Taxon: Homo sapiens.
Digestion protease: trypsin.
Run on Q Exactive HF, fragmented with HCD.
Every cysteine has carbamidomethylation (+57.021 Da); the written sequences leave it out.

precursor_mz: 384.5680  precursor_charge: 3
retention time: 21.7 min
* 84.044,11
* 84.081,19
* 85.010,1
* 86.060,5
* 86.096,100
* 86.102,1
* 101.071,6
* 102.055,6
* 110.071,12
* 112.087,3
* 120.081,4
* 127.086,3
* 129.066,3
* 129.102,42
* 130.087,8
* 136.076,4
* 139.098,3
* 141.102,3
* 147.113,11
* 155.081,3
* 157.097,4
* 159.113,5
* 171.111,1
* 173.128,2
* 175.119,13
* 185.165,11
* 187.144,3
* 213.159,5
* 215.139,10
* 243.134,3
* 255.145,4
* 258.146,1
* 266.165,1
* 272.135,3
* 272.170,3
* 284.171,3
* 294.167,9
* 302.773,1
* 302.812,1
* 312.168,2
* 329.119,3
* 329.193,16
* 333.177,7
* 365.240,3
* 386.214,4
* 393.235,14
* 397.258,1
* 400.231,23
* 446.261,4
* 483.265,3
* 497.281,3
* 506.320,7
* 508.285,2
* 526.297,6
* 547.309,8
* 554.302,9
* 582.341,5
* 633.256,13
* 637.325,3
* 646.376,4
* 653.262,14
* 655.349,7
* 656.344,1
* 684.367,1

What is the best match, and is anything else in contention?
RHVLVTLGEK
Confidence: high

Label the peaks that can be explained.
84.044 → Imm-E-H2O
84.081 → Imm-K-NH3
86.096 → Imm-L/I
102.055 → Imm-E
110.071 → Imm-H
112.087 → Imm-R-NH3
129.102 → y1-H2O
130.087 → y1-NH3
147.113 → y1
258.146 → y2-H2O
294.167 → b2
333.177 → y3
365.240 → a3
393.235 → b3
446.261 → y4
506.320 → b4
547.309 → y5
646.376 → y6

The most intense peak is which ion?
For m/z 86.096, the assignment is Imm-L/I: the immonium ion of leucine or isoleucine.

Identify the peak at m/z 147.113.
Ion: y1. m/z: 147.113. Corresponds to the last residue (K), charge 1+.

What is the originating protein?
Myosin light polypeptide 6 (MYL6, P60660), residues 110 to 119.

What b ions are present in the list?
b2, b3 and b4.